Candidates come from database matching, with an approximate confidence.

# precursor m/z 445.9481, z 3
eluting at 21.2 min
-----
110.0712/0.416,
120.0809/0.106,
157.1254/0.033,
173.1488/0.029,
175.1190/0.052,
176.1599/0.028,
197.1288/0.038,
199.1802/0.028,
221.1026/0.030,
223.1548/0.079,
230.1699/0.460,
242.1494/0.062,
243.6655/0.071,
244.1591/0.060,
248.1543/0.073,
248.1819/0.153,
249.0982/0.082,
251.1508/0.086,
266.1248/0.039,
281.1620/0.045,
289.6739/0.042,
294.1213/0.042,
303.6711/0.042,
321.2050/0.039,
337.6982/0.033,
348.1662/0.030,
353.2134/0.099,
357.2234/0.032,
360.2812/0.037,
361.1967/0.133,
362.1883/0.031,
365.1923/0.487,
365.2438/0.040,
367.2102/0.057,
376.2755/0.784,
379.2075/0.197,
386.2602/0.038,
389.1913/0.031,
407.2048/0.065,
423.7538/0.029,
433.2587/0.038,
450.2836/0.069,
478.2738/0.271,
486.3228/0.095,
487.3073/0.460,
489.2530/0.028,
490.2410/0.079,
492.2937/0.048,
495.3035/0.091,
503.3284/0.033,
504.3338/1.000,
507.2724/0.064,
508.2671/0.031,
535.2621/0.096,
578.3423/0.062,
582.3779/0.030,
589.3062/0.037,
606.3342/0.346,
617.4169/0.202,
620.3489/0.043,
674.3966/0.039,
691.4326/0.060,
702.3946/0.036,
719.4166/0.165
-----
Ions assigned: 110.0712: imm H; 223.1548: internal-HI-CO; 230.1699: tag ion; 242.1494: internal-IQ; 244.1591: y2-NH3(2+); 251.1508: internal-HI; 266.1248: internal-QH; 303.6711: b5(2+); 348.1662: b3-NH3; 365.1923: b3; 376.2755: y1; 379.2075: internal-QHI; 450.2836: a4; 478.2738: b4; 486.3228: y6(2+); 487.3073: y2-NH3; 492.2937: internal-HIQL; 504.3338: y2; 578.3423: a5; 589.3062: b5-NH3; 606.3342: b5; 617.4169: y3; 702.3946: b6-NH3; 719.4166: b6
Candidate peptides:
1. VQHIQLLQK[TMT6plex], high, 99%
Precursor mass error: -0.9 ppm
Bond coverage: 6 of 8
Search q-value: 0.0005
Order taken from the database: V1-H3

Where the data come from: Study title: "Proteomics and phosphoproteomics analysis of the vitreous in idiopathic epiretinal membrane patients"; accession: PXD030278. The sample derives from Homo sapiens. Recorded for this sample: material: vitreous humor. Digested with trypsin. These are HCD spectra acquired on Orbitrap Exploris 480.